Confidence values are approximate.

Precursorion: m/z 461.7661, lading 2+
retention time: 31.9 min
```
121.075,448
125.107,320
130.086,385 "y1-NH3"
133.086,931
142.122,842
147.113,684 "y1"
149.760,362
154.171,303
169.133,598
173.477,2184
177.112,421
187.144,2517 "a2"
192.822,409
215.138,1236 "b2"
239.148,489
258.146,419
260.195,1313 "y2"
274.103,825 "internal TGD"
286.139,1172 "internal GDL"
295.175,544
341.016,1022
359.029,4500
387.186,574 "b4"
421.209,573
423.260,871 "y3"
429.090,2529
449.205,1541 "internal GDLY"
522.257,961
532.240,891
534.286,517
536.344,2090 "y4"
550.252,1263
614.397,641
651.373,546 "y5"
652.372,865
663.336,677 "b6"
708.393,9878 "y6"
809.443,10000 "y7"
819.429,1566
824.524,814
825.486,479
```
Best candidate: LTGDLYIK
Estimated probability: 99%
PTMs: none
Calculated mass: 921.5171 Da
Bond coverage: 7 of 7
Organism: Schizosaccharomyces japonicus
Observed mass: 921.518 Da

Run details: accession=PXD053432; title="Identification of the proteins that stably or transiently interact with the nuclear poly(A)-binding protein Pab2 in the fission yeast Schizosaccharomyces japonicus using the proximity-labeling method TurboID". organism=Schizosaccharomyces japonicus. The study asks which proteins stably or transiently associate with the nuclear poly(A)-binding protein Pab2 in fission yeast Schizosaccharomyces japonicus, as part of work on Pab2's role in centromeric heterochromatin. Biotinylated proteins from a strain expressing Pab2-TurboID were compared with those from the untagged parental strain. Digestion enzyme: trypsin. Precursors were fragmented using HCD; instrument: Orbitrap Fusion.